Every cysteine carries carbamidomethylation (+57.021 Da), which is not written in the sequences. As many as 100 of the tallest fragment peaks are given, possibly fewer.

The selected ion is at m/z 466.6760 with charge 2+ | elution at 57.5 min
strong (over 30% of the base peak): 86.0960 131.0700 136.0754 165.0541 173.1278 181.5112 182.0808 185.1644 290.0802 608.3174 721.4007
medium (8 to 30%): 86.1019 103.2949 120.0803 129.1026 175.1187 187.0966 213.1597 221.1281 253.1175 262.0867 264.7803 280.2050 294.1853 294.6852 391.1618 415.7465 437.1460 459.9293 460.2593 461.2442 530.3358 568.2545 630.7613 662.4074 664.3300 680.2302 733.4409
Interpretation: CEFQDAY (highly likely)
Mods: only the fixed ones; Formula: C40H53N9O15S; Calculated monoisotopic mass: 931.3382 Da; Intensity explained: 31%; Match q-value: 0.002; Organism: Homo sapiens; Observed mass: 931.337 Da
Peaks accounted for: 182.08 (y1); 253.12 (y2); 290.08 (b2); 437.15 (b3); 680.23 (b5); 262.09 (a2); 391.16 (FQD internal); 120.08 (imm(F)); 136.08 (imm(Y))

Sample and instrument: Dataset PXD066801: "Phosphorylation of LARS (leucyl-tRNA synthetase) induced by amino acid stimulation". Sampled organism(s): Homo sapiens. Conditions of this sample: strain: HEK293T; material: cells; genotype: overexpression of FLAG-tagged LARS; extract: anti-FLAG affinity purification, in-gel digest of LARS band. Digestion enzyme: trypsin. The instrument used was Orbitrap Eclipse.